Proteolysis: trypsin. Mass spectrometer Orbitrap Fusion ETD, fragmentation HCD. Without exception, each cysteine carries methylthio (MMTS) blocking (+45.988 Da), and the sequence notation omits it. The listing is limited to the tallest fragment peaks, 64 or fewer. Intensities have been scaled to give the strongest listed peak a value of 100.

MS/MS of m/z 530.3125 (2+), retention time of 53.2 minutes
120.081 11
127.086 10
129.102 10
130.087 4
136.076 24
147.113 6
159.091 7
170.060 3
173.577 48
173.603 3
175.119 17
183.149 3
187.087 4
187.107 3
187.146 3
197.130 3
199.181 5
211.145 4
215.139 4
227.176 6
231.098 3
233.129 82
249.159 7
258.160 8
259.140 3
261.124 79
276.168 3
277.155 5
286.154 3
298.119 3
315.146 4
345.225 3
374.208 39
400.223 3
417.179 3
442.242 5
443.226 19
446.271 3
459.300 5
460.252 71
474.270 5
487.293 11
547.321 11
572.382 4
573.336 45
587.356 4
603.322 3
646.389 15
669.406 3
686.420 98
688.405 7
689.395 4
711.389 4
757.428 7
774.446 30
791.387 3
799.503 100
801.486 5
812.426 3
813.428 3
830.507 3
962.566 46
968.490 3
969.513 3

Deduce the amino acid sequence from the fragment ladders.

The precursor at m/z 530.3125, charge 2+, has a neutral mass of 1058.610 Da.

The y-ion series, read from the C-terminus, with a start of 19.018 (water plus a proton):
y1 175.119: +156.101 = R
y2 276.168: +101.049 = T
y4 460.252: +184.084 = a mass that would fit P + S
y5 573.336: +113.084 = L/I
y6 686.420: +113.084 = L/I
y7 799.503: +113.083 = L/I
y8 962.566: +163.063 = Y
Gap from the last y ion to MH+: 97.05 = P

b series from the N-terminal end, starting value H+ (1.007):
b2 261.124: +260.117 = a mass that would fit L/I + M(+15.99), or P + Y
b3 374.208: +113.084 = L/I
b4 487.293: +113.085 = L/I

Putting the steps together: PYLLL{184.084}TR. This is not a full sequence. Leu and Ile weigh the same, so both are written L.

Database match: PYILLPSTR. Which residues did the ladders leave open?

PS accounts for the 184.084 gap (calc. 184.085).
Whole peptide: calculated 1058.612 Da, measured 1058.610.

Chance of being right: 99%
Fragment annotation: Y immonium at 136.076 | y(1) at 175.119 | int LP-28 at 183.149 | int IL-28 at 199.181 | int LP at 211.145 | int IL at 227.176 | a(2) at 233.129 | int YI-28 at 249.159 | y(2)-17 at 259.140 | b(2) at 261.124 | y(2) at 276.168 | int YI at 277.155 | b(3) at 374.208 | y(4)-18 at 442.242 | y(4)-17 at 443.226 | a(4) at 459.300 | y(4) at 460.252 | b(4) at 487.293 | y(5) at 573.336 | y(6) at 686.420 | y(7) at 799.503 | y(8) at 962.566